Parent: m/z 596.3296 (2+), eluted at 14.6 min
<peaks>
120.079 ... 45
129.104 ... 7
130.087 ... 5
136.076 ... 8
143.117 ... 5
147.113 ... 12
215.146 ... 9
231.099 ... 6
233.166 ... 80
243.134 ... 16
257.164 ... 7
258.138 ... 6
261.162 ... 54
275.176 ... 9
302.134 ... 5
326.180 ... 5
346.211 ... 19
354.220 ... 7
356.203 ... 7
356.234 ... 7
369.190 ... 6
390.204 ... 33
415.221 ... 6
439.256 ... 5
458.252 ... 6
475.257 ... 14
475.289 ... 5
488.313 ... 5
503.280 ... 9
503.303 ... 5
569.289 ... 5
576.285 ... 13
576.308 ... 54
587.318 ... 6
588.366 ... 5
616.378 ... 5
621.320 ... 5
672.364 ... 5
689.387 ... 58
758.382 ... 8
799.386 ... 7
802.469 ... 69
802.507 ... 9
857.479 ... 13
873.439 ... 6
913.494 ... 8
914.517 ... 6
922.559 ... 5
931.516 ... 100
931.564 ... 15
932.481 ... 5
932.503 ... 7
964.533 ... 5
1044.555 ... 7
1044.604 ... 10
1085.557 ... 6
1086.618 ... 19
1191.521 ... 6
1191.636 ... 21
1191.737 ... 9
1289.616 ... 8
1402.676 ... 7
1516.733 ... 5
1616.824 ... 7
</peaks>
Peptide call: FLELLTEAQK (90%)
Elemental formula: C55H90N12O17
Explained intensity: 67%
Bonds covered: 9 of 9
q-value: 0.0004
Protein's organism: Strongyloides stercoralis
Residues the ladder does not order: none
Assigned peaks:
<peaks>
120.079 ... 45 <immonium F>
129.104 ... 7 <y1-H2O>
130.087 ... 5 <y1-NH3>
136.076 ... 8 <unknown>
143.117 ... 5 <unknown>
147.113 ... 12 <y1>
215.146 ... 9 <unknown>
231.099 ... 6 <int. TE>
233.166 ... 80 <a2>
243.134 ... 16 <int. LE>
257.164 ... 7 <y2-H2O>
258.138 ... 6 <unknown>
261.162 ... 54 <b2>
275.176 ... 9 <y2>
302.134 ... 5 <unknown>
326.180 ... 5 <unknown>
346.211 ... 19 <y3>
354.220 ... 7 <unknown>
356.203 ... 7 <unknown>
356.234 ... 7 <unknown>
369.190 ... 6 <unknown>
390.204 ... 33 <b3>
415.221 ... 6 <int. LTEA>
439.256 ... 5 <unknown>
458.252 ... 6 <unknown>
475.257 ... 14 <y4>
475.289 ... 5 <unknown>
488.313 ... 5 <unknown>
503.280 ... 9 <b4>
503.303 ... 5 <unknown>
569.289 ... 5 <unknown>
576.285 ... 13 <unknown>
576.308 ... 54 <y5>
587.318 ... 6 <unknown>
588.366 ... 5 <unknown>
616.378 ... 5 <b5>
621.320 ... 5 <unknown>
672.364 ... 5 <y6-NH3>
689.387 ... 58 <y6>
758.382 ... 8 <unknown>
799.386 ... 7 <unknown>
802.469 ... 69 <y7>
802.507 ... 9 <unknown>
857.479 ... 13 <unknown>
873.439 ... 6 <unknown>
913.494 ... 8 <y8-H2O>
914.517 ... 6 <unknown>
922.559 ... 5 <unknown>
931.516 ... 100 <y8>
931.564 ... 15 <unknown>
932.481 ... 5 <unknown>
932.503 ... 7 <unknown>
964.533 ... 5 <unknown>
1044.555 ... 7 <unknown>
1044.604 ... 10 <y9>
1085.557 ... 6 <unknown>
1086.618 ... 19 <unknown>
1191.521 ... 6 <unknown>
1191.636 ... 21 <unknown>
1191.737 ... 9 <unknown>
1289.616 ... 8 <unknown>
1402.676 ... 7 <unknown>
1516.733 ... 5 <unknown>
1616.824 ... 7 <unknown>
</peaks>

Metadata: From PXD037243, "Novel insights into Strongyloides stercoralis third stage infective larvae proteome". The sample originates from Strongyloides stercoralis. The sample: material: infective third-stage larvae (iL3); time: 3 days agar plate culture; extract: RapiGest SF in TEAB lysate, tryptic digest. For digestion, trypsin was used. The measurements were made on TripleTOF 5600.